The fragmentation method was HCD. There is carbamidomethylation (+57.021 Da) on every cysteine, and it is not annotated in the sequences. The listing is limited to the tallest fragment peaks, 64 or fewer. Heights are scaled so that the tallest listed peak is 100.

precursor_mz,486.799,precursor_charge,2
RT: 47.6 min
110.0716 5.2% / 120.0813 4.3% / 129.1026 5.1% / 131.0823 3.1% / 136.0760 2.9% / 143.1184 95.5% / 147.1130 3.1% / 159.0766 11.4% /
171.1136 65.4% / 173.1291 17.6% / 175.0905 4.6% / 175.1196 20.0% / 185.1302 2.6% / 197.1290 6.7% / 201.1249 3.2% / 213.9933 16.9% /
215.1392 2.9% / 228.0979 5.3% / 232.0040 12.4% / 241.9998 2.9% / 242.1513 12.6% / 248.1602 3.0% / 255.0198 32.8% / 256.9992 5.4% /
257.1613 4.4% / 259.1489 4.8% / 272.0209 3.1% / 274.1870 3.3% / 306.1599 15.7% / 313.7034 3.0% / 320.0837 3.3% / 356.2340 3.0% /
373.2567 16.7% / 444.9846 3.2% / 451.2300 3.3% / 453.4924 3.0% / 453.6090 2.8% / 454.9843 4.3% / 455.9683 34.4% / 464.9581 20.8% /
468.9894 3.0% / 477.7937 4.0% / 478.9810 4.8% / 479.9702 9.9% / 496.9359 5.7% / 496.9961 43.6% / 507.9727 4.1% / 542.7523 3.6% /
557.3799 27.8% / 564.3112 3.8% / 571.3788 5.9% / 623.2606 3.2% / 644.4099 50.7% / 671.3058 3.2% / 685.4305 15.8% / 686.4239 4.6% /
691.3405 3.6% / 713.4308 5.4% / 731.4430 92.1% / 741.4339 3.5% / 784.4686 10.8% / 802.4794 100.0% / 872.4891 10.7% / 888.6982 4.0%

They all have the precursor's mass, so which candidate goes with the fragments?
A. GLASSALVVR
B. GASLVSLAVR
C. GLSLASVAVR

The peptide is GLASSALVVR (A). b and y ions matched to peaks: 9 for A, 3 for B and 4 for C.

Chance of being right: 0.99
Identified fragments: 175.1196: y1, 274.1870: y2, 373.2567: y3, 557.3799: y5, 644.4099: y6, 731.4430: y7, 802.4794: y8, 171.1136: b2, 242.1513: b3, 257.1613: y2-NH3, 356.2340: y3-NH3, 313.7034: y6-H2O++, 713.4308: y7-H2O, 784.4686: y8-H2O, 143.1184: a2, 477.7937: p-H2O++, 131.0823: int AS-CO, 159.0766: int AS, 185.1302: int LA